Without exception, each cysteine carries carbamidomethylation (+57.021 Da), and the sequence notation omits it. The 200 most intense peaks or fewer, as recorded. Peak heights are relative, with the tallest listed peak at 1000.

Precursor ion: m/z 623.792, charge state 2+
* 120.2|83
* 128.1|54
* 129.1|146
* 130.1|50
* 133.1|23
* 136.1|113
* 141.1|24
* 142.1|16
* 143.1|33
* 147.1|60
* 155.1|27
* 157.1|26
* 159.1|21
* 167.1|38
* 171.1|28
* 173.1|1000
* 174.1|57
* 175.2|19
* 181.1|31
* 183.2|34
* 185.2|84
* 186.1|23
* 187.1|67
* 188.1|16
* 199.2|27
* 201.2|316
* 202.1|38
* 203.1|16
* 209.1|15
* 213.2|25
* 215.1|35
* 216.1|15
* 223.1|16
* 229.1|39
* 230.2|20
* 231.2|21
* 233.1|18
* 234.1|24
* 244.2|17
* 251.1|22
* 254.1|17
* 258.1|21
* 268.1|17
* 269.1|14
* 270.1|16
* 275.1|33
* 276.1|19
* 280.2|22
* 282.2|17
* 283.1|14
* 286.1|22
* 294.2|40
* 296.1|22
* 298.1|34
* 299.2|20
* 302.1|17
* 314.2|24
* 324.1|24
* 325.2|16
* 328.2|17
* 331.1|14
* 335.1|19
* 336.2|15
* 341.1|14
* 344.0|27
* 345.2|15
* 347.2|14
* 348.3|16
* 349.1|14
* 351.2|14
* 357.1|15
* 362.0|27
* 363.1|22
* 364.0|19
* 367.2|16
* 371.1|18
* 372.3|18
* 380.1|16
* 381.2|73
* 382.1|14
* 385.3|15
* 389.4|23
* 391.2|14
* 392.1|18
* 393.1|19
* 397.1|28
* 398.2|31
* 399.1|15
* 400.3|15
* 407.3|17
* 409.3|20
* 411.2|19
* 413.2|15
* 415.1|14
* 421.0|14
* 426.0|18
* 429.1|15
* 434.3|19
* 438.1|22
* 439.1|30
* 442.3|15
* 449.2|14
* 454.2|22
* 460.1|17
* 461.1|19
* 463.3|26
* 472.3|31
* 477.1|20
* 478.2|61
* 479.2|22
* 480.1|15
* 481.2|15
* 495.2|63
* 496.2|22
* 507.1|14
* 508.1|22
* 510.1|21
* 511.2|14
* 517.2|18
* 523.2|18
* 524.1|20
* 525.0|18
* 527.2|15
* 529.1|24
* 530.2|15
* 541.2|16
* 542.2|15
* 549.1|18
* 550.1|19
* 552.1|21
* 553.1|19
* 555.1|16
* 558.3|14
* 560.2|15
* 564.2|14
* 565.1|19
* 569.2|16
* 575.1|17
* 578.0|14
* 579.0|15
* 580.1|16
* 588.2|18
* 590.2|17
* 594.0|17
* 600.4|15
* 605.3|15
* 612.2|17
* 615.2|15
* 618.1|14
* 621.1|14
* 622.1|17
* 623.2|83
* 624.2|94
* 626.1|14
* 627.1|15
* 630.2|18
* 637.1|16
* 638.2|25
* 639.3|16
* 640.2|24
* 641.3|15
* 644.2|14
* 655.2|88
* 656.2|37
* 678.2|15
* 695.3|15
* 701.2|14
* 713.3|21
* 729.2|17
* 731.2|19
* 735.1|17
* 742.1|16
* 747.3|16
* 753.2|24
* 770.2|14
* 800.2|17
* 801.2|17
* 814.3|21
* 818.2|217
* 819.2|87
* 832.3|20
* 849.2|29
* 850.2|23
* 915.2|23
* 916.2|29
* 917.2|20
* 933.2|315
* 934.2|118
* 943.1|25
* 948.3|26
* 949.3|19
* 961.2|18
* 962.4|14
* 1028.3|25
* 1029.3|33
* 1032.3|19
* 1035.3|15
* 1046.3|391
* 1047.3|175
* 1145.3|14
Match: TVIDYCNSFK
Match confidence: 0.99
PTMs: only the fixed ones
Formula: C55H83N13O18S
Monoisotopic mass: 1245.5700 Da
Explained intensity: 50%
Observed mass: 1245.569 Da
Stretches of unproven order: T1-V2
Fragment ions: 120.2 [imm F], 129.1 [y1-H2O], 136.1 [imm Y], 147.1 [y1], 173.1 [a2], 183.2 [b2-H2O], 201.2 [b2], 286.1 [a3], 294.2 [y2], 296.1 [b3-H2O], 314.2 [b3], 381.2 [y3], 382.1 [y3 M+1], 477.1 [y4-H2O], 478.2 [y4-NH3], 479.2 [y4-NH3 M+1], 495.2 [y4], 496.2 [y4 M+1], 638.2 [y5-NH3], 655.2 [y5], 656.2 [y5 M+1], 818.2 [y6], 819.2 [y6 M+1], 849.2 [b7-NH3], 933.2 [y7], 934.2 [y7 M+1], 1046.3 [y8], 1047.3 [y8 M+1]

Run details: Derived from Plasmodium berghei anka. The study examines the role of the SKP1/Cullin1/FBXO1 E3 ubiquitin ligase complex across Plasmodium berghei development. These runs are anti-HA co-immunoprecipitations of HA-tagged complex components (for example RBX1, SKP1, FBXO1, FBXL2, CDPK1) from purified gametocytes or ookinetes, compared with untagged wild-type controls, to identify interacting proteins. The sample: strain: ANKA; extract: anti-HA co-immunoprecipitation. Low-resolution MS/MS; allow 0.5 m/z on fragment masses.